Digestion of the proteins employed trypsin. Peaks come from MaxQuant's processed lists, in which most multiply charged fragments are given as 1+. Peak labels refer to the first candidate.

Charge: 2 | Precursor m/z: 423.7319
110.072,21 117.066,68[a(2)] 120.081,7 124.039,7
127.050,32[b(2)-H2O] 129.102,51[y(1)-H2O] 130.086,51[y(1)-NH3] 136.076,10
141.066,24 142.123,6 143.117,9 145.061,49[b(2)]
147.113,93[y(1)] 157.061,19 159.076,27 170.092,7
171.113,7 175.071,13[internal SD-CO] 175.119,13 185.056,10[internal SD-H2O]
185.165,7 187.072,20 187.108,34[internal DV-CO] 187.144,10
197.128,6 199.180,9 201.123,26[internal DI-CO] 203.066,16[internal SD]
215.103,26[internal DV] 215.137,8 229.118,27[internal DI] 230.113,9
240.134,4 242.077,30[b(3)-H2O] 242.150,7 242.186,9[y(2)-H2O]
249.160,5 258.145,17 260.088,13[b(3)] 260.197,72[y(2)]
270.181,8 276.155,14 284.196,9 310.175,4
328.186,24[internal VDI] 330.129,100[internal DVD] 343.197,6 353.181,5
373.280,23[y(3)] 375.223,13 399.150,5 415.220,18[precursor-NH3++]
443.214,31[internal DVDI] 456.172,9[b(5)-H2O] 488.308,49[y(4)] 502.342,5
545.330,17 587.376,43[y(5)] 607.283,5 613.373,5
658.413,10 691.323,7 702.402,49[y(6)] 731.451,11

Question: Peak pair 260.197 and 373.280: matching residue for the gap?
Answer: The two peaks differ by 113.083; this matches leucine or isoleucine (L/I), residue mass 113.084.

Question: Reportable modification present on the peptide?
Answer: No, nothing to report.

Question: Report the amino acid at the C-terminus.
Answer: Residue: lysine (K).

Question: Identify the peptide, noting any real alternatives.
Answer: GSDVDIIK - 99%